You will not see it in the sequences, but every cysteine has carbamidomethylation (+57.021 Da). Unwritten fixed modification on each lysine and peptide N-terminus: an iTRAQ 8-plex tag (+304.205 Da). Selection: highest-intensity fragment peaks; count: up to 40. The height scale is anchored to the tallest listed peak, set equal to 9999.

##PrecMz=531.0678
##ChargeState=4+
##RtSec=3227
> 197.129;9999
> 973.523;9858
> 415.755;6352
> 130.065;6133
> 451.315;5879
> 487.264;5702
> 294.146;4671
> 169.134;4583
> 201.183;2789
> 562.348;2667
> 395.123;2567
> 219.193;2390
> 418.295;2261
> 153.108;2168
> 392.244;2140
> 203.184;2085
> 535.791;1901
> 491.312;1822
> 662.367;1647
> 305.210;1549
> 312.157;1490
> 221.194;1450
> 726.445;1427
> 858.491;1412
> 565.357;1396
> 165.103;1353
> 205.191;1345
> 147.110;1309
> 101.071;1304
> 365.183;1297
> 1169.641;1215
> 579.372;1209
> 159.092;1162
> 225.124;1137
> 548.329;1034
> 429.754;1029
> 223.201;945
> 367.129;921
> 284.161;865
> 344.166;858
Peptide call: SVGNT(-h2o)IDPVILFQK
P(correct): 75%
Close rivals: SVGNTID(-h2o)PVILFQK (confidence 10%)
Same sequence; the site is what is uncertain.
Protein: Microtubule associated protein 1B (MAP1B, A0A452EI94) | Residues: 401-414 | Protein's organism: Capra hircus | Precursor neutral mass: 2120.242 Da
Fragment matches for the leading candidate: y1 = 451.315 | y2 = 579.372 | y3 = 726.445 | b1 = 392.244 | b2 = 491.312 | b3 = 548.329 | b4 = 662.367 | b6 = 858.491 | b7 = 973.523 | b9 = 1169.641 | y2-NH3 = 562.348 | imm(Q) = 101.071 | whole tag = 305.210

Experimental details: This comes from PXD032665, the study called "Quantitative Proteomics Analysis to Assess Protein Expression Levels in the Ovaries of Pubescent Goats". The material is from Capra hircus. Experimental condition: strain: Anhui white goat; material: ovary; itraq mix: prepubertal and pubertal ovaries. Cleaved with trypsin. MS used: Q Exactive HF.